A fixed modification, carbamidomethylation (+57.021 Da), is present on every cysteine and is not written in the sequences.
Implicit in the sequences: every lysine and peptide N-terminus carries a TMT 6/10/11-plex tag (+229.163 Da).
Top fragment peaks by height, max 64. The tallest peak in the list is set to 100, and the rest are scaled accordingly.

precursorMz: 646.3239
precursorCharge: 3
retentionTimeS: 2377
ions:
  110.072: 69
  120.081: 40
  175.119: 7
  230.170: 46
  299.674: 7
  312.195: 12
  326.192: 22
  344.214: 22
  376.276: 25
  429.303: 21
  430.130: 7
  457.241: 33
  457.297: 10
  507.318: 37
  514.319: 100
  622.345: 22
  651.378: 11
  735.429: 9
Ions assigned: 110.072 (immonium H), 120.081 (immonium F), 230.170 (cleaved tag), 326.192 (b4++), 344.214 (b1), 376.276 (y1), 429.303 (a2), 457.241 (b6++), 457.297 (b2), 507.318 (y2), 514.319 (b3), 622.345 (y3), 651.378 (b4), 735.429 (y4)
First choice: NIGHFDCEIDMK [99%]
PTMs: only the fixed ones | Chemical formula: C78[13C]8H135N19[15N]2O25S2 | Mass error: -4.6 ppm | Bonds covered: 9 of 11 | Species: Danio rerio | Measured neutral mass: 1935.950 Da

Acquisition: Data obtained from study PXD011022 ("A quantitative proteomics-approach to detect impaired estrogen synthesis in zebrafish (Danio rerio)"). Species of origin: Danio rerio. The sample: material: liver; time: 21 days exposure. The proteins had been digested by trypsin. The peptides were measured on Q Exactive.